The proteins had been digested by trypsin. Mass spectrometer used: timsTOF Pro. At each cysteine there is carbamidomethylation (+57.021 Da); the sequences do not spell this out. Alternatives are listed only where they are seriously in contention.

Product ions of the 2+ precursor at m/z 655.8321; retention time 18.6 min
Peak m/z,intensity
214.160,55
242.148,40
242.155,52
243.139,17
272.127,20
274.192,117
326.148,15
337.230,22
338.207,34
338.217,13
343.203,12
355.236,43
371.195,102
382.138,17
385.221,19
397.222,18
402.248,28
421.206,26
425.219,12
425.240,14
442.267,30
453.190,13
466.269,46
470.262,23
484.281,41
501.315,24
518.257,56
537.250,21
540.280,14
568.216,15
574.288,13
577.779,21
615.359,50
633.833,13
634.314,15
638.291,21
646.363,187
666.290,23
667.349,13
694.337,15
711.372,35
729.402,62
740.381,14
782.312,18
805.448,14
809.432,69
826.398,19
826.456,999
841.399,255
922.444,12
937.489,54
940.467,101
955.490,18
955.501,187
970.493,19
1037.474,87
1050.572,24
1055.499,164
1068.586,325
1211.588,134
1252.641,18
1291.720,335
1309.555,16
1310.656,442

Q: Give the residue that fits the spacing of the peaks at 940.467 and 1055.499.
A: Peak-to-peak difference 115.032; matches aspartate (D), residue mass 115.027.

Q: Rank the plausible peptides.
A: VGVDVWHEDVR [0.99]

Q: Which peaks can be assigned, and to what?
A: 272.127 [GVD internal]; 274.192 [y2]; 371.195 [b4]; 382.138 [HED internal]; 421.206 [y6(2+)]; 442.267 [a5]; 453.190 [WHE internal]; 470.262 [b5]; 518.257 [y4]; 568.216 [WHED internal]; 577.779 [y9(2+)]; 638.291 [y5-17]; 841.399 [y6]; 922.444 [b8]; 940.467 [y7]; 1037.474 [b9]; 1055.499 [y8]; 1211.588 [y10]; 1310.656 [prec]
Another precursor seems to contribute: QILEPNNVNLR, 2+, precursor 655.36. Ions: 355.236 [b3]; 402.248 [y3]; 484.281 [b4]; 501.315 [y4]; 615.359 [y5]; 729.402 [y6]; 826.456 [y7]; 955.501 [y8]; 1068.586 [y9]